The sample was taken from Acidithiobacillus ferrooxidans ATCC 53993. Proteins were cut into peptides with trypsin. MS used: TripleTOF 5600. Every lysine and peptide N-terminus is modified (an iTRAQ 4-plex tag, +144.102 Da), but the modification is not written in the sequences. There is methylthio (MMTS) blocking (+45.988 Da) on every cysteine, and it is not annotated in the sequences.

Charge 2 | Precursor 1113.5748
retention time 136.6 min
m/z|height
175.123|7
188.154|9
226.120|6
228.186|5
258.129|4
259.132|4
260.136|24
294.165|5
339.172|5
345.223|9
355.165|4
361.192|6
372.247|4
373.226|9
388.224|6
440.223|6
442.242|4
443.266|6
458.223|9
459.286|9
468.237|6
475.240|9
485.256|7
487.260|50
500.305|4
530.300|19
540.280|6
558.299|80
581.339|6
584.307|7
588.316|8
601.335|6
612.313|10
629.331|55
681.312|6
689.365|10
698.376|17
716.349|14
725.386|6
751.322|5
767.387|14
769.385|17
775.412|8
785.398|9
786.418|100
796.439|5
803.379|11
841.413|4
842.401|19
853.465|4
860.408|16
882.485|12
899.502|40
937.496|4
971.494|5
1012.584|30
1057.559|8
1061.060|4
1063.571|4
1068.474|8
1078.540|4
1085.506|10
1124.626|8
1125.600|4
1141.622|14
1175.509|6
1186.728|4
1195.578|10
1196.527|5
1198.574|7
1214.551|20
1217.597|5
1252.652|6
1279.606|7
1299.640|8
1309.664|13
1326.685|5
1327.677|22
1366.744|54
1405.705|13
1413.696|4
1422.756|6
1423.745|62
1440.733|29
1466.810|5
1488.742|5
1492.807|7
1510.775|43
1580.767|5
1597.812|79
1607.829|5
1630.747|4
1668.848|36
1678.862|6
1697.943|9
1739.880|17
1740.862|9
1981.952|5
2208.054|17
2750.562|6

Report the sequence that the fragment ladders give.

The precursor ion at m/z 1113.5748 carries charge 2+, so its neutral mass is 2225.135 Da.

y ions in order from the C-terminus, measured from water plus a proton (19.018):
y2 361.192: +342.174 = a gap, perhaps R + W
y3 475.240: +114.048 = N
y4 588.316: +113.076 = L/I
y5 689.365: +101.049 = T
y6 786.418: +97.053 = P
y7 899.502: +113.084 = L/I
y8 1012.584: +113.082 = L/I
y9 1141.622: +129.038 = E
y11 1366.744: +225.122 = a gap, perhaps P + Q
y? 1597.812: +231.068 = an unassigned stretch
y? 1668.848: +71.036 = A
y? 1739.880: +71.032 = A
From the last y ion to the intact peptide (MH+): 486.26 = an unassigned stretch

Reading from the N-terminal end, the b series starts at a proton (1.007):
b1 260.136: +259.129 = D with the terminal +144.10
b2 373.226: +113.090 = L/I
b3 487.260: +114.034 = N
b4 558.299: +71.039 = A
b5 629.331: +71.032 = A
b6 716.349: +87.018 = S
b7 803.379: +87.030 = S
b8 860.408: +57.029 = G
b10 1085.506: +225.098 = a gap, perhaps P + Q
b11 1214.551: +129.045 = E
b13 1440.733: +226.182 = a gap consistent with L/I + L/I

Result: DLNAASSG{225.098}ELLPTLN{342.174}, incomplete where a mass is shown. Leu and Ile weigh the same, so both are written L.

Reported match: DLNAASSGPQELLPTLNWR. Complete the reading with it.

PQ accounts for the 225.098 gap (calc. 225.111).
WR accounts for the 342.174 gap (calc. 342.180).
The peptide's calculated mass is 2225.156 Da.

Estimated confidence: confident, 99%
Fragment ions:
786.418 y6+
558.299 b4+
1597.812 y14+
1423.745 y12+
629.331 b5+
1366.744 y11+
487.260 b3+
1510.775 y13+
899.502 y7+
1668.848 y15+
1012.584 y8+
1440.733 b13+
260.136 b1+
1327.677 b12+
1214.551 b11+
842.401 b8-H2O+
530.300 a4+
1739.880 y16+
769.385 y6-NH3+
860.408 b8+
1141.622 y9+
716.349 b6+
1309.664 b12-H2O+
882.485 y7-NH3+
803.379 b7+
612.313 b5-NH3+
689.365 y5+
1085.506 b10+
373.226 b2+
345.223 a2+
458.223 y3-NH3+
785.398 b7-H2O+
475.240 y3+
588.316 y4+
1124.626 y9-NH3+
1492.807 y13-H2O+
468.237 int(PQEL)
361.192 y2+
540.280 b4-H2O+
601.335 a5+
1252.652 y10-NH3+
1422.756 b13-H2O+
1580.767 y14-NH3+